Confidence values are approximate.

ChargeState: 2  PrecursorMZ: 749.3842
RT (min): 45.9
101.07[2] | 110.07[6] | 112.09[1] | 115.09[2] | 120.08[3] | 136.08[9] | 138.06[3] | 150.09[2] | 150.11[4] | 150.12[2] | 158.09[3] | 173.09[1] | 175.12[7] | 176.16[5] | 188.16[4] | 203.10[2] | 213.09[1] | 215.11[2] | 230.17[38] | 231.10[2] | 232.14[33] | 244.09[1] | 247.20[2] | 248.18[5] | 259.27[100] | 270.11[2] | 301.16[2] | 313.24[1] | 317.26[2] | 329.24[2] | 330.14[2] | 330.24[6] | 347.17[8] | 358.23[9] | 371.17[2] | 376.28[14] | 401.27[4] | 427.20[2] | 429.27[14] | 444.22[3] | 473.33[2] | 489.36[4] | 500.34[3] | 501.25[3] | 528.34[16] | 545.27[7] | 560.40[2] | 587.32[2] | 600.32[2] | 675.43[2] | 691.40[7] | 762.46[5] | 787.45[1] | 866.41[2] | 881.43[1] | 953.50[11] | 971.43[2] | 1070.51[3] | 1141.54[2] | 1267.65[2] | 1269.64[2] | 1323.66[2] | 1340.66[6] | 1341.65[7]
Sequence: [TMT6plex]-QAVYFDTPDGR
Confidence in the match: near certain
Monoisotopic mass: 1496.7462 Da
Intensity explained: 48%
Bonds covered: 9 of 10
Precursor neutral mass: 1496.754 Da
Order taken from the database: F5-D6
Marked peaks:
m/z 230.17: cleaved tag
m/z 232.14: y2
m/z 528.34: b3
m/z 429.27: b2
m/z 953.50: b6
m/z 358.23: b1
m/z 136.08: Imm-Y
m/z 347.17: y3
m/z 691.40: b4
m/z 545.27: y5
m/z 175.12: y1
m/z 330.24: a1
m/z 401.27: a2
m/z 120.08: Imm-F
m/z 158.09: y1-NH3
m/z 444.22: y4
m/z 500.34: a3
m/z 427.20: y4-NH3
m/z 215.11: y2-NH3
m/z 101.07: Imm-Q
m/z 330.14: y3-NH3
m/z 270.11: internal PDG
m/z 1323.66: b10
m/z 112.09: Imm-R-NH3

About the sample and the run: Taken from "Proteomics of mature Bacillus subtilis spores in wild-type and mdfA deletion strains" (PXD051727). Organism of origin: Bacillus subtilis PY79. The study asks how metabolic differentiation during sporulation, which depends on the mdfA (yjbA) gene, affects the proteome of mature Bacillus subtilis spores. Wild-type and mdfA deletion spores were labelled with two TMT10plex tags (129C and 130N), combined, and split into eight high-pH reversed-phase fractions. Sample details: strain: PY79; material: mature spores; extract: high pH reversed-phase peptide fraction; fraction: 2. Protease for the digest: trypsin. The instrument was Orbitrap Fusion.